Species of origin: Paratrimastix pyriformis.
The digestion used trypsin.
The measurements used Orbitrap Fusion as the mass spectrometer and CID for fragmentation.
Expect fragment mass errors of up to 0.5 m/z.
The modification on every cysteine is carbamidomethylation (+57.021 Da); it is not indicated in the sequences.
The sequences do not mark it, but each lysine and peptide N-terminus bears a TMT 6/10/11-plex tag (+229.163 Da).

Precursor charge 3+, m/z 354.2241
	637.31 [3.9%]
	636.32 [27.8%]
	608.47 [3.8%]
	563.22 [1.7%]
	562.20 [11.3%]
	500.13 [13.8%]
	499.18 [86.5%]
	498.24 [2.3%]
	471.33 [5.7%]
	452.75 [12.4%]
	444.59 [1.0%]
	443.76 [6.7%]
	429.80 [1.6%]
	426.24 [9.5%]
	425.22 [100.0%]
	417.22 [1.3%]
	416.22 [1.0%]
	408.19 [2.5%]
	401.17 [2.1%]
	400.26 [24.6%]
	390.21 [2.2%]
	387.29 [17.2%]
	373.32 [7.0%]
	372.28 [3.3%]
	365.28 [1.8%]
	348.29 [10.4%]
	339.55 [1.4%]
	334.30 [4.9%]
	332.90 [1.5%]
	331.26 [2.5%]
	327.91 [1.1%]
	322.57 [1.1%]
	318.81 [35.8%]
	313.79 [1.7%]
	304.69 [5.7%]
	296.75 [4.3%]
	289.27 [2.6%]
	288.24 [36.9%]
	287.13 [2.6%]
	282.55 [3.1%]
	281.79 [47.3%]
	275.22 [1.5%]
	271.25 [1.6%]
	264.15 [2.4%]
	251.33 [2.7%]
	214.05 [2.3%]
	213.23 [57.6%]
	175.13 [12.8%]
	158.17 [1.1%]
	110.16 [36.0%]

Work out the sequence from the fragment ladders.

Precursor neutral mass is 1059.650 Da (m/z 354.2241, charge state 3+).

Beginning at water plus a proton (19.018), read the y ions from the C-terminus:
y1 175.13: +156.11 = R
y2 288.24: +113.11 = L/I
y3 425.22: +136.98 = H
y4 562.20: +136.98 = H
Delta mass, final y ion to intact peptide (MH+): 498.46 = possibly L/I + R, after taking off the terminal +229.16

b ions, from the N-terminus, starting at a proton (1.007):
b1 287.13: +286.12 = G with the terminal +229.16
b2 400.26: +113.13 = L/I
b3 499.18: +98.92 = V
b4 636.32: +137.14 = H
Subtract the last b ion from the whole peptide (MH+, less water): 406.33 = a stretch that the mass alone does not identify

Sequence matched: GLVHHLR (theoretical mass 1059.650 Da). Caveat: nothing in these steps tells L from I.

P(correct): 99%
Marked peaks:
ion	m/z
immonium H	110.16
y1+	175.13
y3++	213.23
y4++	281.79
b1+	287.13
y2+	288.24
b4++	318.81
y5++	331.26
p-H2O+++	348.29
a2+	372.28
b5++	387.29
b2+	400.26
b2+ M+1	401.17
y3-NH3+	408.19
y3+	425.22
y3+ M+1	426.24
b6++	443.76
a3+	471.33
b3+	499.18
b3+ M+1	500.13
y4+	562.20
y4+ M+1	563.22
b4+	636.32
b4+ M+1	637.31